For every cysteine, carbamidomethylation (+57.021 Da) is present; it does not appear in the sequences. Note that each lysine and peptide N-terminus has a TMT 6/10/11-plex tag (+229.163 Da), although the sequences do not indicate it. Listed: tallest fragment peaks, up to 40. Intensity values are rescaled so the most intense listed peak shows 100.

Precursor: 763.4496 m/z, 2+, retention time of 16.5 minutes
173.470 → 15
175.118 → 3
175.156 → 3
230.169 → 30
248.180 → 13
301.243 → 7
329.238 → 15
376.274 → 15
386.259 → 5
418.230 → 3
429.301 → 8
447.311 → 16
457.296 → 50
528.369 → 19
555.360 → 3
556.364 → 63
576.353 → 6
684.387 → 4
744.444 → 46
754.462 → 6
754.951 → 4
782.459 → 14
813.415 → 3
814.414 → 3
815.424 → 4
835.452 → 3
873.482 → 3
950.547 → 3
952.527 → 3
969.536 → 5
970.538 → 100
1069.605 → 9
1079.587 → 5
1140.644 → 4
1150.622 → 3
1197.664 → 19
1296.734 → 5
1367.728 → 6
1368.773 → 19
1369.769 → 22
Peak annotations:
376.274,y1 +K
447.311,y2 +A
576.353,y3 +E
744.444,y5 +PA
873.482,y6 +E
970.538,y7 +P
1069.605,y8 +V
1140.644,y9 +A
1197.664,y10 +G
329.238,b1 +V
386.259,b2 +G
457.296,b3 +A
556.364,b4 +V
782.459,b6 +PE
950.547,b8 +PA
1079.587,b9 +E
1150.622,b10 +A
952.527,y7-H2O
301.243,a1
429.301,a3
528.369,a4
754.462,a6
230.169,cleaved tag
Hits: {"VGAVPEPAEAK": "99%"}
Modified residues: only the fixed ones
Formula: C63[13C]8H118N14[15N]2O20
Calculated monoisotopic mass: 1524.8917 Da
Error: -4.6 ppm
Bond coverage: 9 of 10
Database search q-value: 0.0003
Protein match: Uncharacterized protein (CTHT_0052820, G0SDS5)
Taxon: Chaetomium thermophilum
Residues the ladder does not order: P7-A8

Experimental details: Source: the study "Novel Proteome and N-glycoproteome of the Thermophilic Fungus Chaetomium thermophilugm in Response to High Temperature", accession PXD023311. Sample origin: Thermochaetoides thermophila. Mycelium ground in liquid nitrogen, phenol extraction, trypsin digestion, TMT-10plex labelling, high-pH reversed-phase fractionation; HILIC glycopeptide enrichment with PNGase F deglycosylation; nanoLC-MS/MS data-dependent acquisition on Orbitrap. Sample details: strain: CGMCC 3.17990; material: mycelium; medium: CCM medium; time: 3 days growth; temperature: 30, 50 and 55 °C mixed in one TMT set; fraction: 12. Enzyme: trypsin. For these measurements the instrument was Q Exactive Plus and fragmentation was done by HCD.